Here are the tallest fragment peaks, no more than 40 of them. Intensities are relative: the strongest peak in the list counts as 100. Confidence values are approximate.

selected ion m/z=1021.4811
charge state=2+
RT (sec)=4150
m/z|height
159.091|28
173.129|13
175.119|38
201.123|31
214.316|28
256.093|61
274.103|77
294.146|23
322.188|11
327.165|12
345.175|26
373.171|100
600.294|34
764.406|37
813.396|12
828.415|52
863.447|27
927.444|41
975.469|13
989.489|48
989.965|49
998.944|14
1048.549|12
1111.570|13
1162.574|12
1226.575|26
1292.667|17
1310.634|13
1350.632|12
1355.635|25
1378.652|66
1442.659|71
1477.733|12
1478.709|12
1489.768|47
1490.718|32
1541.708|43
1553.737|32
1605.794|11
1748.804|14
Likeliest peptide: [+42.0106]-SSGVQVSEDAINTFRDM[+15.9949]K
Probability: 0.99
PTMs: acetylation on the N-terminus and oxidation on M17
Elemental formula: C84H136N24O33S
Precursor mass error: +2.6 ppm
Matched intensity: 52%
Bond coverage: 10 of 17
Protein match: ADF-H domain-containing protein (DPMN_051335, A0A9D4CIT1)
Measured neutral mass: 2040.948 Da
Order taken from the database: S1-G3, A10-I11, T13-D16, M17-K18
Explained peaks: 256.09 (b3-H2O), 274.10 (b3), 294.15 (y2), 345.18 (a4), 373.17 (b4), 600.29 (b6), 813.40 (y6), 927.44 (y7), 1111.57 (y9), 1226.58 (y10), 1355.64 (y11), 1378.65 (y12-CH4SO), 1442.66 (y12), 1477.73 (y13-CH4SO), 1541.71 (y13), 1748.80 (b16)

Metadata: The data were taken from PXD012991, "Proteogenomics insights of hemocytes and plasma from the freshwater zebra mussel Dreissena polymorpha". Sample from Dreissena polymorpha. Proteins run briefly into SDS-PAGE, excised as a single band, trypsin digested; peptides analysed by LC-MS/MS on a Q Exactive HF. Enzyme used for proteolysis: trypsin.